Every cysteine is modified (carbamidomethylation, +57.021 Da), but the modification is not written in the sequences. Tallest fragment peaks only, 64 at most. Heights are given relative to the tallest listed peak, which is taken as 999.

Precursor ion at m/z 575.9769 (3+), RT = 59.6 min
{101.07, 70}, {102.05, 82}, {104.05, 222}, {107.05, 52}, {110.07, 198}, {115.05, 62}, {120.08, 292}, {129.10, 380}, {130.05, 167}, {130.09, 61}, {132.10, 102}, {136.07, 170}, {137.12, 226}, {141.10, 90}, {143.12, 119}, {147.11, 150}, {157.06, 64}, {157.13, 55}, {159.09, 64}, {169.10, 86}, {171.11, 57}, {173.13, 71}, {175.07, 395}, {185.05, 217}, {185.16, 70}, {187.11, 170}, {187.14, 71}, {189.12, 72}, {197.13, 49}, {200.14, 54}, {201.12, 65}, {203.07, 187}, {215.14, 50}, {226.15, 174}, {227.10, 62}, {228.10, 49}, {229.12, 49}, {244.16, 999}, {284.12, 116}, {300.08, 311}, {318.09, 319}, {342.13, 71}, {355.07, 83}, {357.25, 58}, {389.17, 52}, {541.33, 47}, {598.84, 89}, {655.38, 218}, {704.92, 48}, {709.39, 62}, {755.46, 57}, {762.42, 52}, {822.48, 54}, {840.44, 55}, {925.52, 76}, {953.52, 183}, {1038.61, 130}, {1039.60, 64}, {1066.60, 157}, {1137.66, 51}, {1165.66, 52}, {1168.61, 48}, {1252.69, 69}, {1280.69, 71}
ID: DSDVLDRPLNIMIPK
Estimated confidence: high, 99%
Formula: C75H128N20O24S; Intensity explained: 49%; Cleavages seen: 8 of 14; Protein: Transportin-1 (TNPO1, Q92973); Protein positions: 172-186; Taxon: Homo sapiens; Stretches of unproven order: D1-S2, R7-M12
Fragment assignments:
m/z 104.05: imm. M
m/z 129.10: y1-H2O+
m/z 130.09: y1-NH3+
m/z 147.11: y1+
m/z 175.07: a2+
m/z 185.05: b2-H2O+
m/z 201.12: LD-CO internal
m/z 203.07: b2+
m/z 226.15: y2-H2O+
m/z 229.12: LD internal
m/z 244.16: y2+
m/z 300.08: b3-H2O+
m/z 318.09: b3+
m/z 357.25: y3+
m/z 541.33: y9++
m/z 598.84: y10++
m/z 655.38: y11++
m/z 704.92: y12++
m/z 762.42: y13++

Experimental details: This sample is of Homo sapiens origin. Sample conditions: material: cell lysate; method: SILAC, Q Exactive; silac pair: MCF-10A vs MCF-7. Fragmentation mode: HCD.